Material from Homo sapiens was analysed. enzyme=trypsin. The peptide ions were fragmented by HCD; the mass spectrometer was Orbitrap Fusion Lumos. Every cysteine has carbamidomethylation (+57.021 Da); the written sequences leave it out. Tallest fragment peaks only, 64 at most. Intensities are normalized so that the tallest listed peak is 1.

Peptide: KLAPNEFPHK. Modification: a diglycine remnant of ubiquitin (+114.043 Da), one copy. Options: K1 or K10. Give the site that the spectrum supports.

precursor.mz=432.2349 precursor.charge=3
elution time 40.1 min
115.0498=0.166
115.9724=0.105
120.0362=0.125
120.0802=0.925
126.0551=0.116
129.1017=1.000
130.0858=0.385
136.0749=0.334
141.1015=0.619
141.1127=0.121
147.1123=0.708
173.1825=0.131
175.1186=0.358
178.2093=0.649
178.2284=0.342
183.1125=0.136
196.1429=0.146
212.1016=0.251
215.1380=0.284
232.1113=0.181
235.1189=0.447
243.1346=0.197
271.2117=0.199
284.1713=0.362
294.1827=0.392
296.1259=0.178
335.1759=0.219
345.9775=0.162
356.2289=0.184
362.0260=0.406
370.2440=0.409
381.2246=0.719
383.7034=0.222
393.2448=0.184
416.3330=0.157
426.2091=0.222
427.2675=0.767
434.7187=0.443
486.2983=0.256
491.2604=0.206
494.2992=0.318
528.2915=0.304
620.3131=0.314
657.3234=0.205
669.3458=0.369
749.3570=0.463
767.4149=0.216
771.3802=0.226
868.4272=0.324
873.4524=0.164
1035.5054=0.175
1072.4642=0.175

With the modification at K1, the peptide reads K(+114.04)LAPNEFPHK. y1 at 147.1123, y3 at 381.2246 and b3 at 427.2675 can be matched with the modification on K1, but not with it on K10.

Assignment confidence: 99%
Peaks accounted for:
- 147.11: y1 +K
- 284.17: y2 +H
- 381.22: y3 +P
- 528.29: y4 +F
- 771.38: y6 +NE
- 868.43: y7 +P
- 434.72: y7^2
- 356.23: b2 +K(+114.04)L
- 427.27: b3 +A
- 767.41: b6 +PNE
- 129.10: y1-H2O
- 130.09: y1-NH3
- 426.21: y7-NH3^2
- 120.08: imm(F)